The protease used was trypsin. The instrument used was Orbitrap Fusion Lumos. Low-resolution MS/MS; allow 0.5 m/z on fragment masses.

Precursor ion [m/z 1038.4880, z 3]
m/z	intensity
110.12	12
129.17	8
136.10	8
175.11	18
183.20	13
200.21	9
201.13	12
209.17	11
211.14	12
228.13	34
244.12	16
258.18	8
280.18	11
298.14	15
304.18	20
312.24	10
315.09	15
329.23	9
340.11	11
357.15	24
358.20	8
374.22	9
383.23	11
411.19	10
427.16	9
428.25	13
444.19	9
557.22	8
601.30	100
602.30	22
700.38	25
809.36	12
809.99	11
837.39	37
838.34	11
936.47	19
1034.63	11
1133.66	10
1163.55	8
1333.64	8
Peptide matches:
- LNEAEQVM(ox)DMFGDHFGLNIVHVPAEER 80%
- LNEAEQVMDM(ox)FGDHFGLNIVHVPAEER 15%
Neutral mass: 3112.442 Da
Peak identities for the first candidate:
y1: 175.11
y2: 304.18
y5: 601.30
y6: 700.38
y7: 837.39
y8: 936.47
y10: 1163.55
y12: 1333.64
y14++: 809.36
y18++: 1034.63
b2: 228.13
b3: 357.15
b4: 428.25
b5: 557.22
b2-NH3: 211.14
b3-NH3: 340.11
b4-NH3: 411.19
a2: 200.21
a3: 329.23
imm H: 110.12
b3 iso1: 358.20
y5 iso1: 602.30
y7 iso1: 838.34